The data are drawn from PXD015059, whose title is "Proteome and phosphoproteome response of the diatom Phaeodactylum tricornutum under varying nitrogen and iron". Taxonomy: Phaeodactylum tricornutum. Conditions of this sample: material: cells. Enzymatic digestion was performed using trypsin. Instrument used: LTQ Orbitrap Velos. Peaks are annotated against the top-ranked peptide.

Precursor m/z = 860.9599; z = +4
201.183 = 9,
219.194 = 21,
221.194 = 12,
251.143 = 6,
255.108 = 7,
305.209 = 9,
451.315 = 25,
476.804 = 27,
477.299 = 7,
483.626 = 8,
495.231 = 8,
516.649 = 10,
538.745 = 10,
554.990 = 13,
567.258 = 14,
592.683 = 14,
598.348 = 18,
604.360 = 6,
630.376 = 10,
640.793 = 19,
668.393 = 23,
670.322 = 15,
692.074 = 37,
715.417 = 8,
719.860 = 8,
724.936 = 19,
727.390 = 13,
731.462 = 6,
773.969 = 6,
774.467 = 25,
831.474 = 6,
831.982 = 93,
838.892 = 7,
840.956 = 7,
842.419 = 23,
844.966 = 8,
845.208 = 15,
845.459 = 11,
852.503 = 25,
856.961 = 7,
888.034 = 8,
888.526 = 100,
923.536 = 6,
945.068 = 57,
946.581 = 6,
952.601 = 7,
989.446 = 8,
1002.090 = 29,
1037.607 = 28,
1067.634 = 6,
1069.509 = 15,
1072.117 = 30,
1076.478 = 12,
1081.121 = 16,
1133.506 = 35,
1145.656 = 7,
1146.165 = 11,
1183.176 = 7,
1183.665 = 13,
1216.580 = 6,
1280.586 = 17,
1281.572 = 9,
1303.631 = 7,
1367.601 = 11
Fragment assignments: {"451.315": "y1 +K[iTRAQ8plex]", "598.348": "y2 +M[Oxidation]", "727.390": "y3 +E", "842.419": "y4 +D", "989.446": "y5 +M[Oxidation]", "495.231": "y5^2", "1076.478": "y6 +S", "538.745": "y6^2", "1133.506": "y7 +G", "567.258": "y7^2", "1280.586": "y8 +F", "640.793": "y8^2", "1367.601": "y9 +S", "952.601": "b3 +[iTRAQ8plex]-NTK[iTRAQ8plex]", "476.804": "b3^2", "604.360": "b6^2 +PSA", "668.393": "b7^2 +Q", "724.936": "b8^2 +L", "774.467": "b9^2 +V", "831.982": "b10^2 +D", "888.526": "b11^2 +L", "945.068": "b12^2 +I", "1002.090": "b13^2 +N", "1037.607": "b14^2 +A", "1081.121": "b15^2 +S", "1183.176": "b17^2 +FG", "1069.509": "y7-64", "1216.580": "y8-64", "1072.117": "b15-18^2", "1145.656": "b16-18^2", "305.209": "tag ion", "1146.165": "b16-18^2 iso1"}
Possible identities: {"[iTRAQ8plex]-NTK[iTRAQ8plex]PSAQLVDLINASFGSM[Oxidation]DEM[Oxidation]K[iTRAQ8plex]": "99%"}
Modifications: an iTRAQ 8-plex tag on the N-terminus, an iTRAQ 8-plex tag on K3, oxidation on M19, oxidation on M22 and an iTRAQ 8-plex tag on K23; Elemental formula: C127[13C]21H246N37[15N]3O48S2; Intensity explained: 68%; Cleavages seen: 18 of 22; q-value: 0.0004; From protein: Superoxide dismutase (PTTT1_LOCUS13902, A0A8J9S3M0); Species: Phaeodactylum tricornutum; Residues the ladder does not order: N1-K3, P4-A6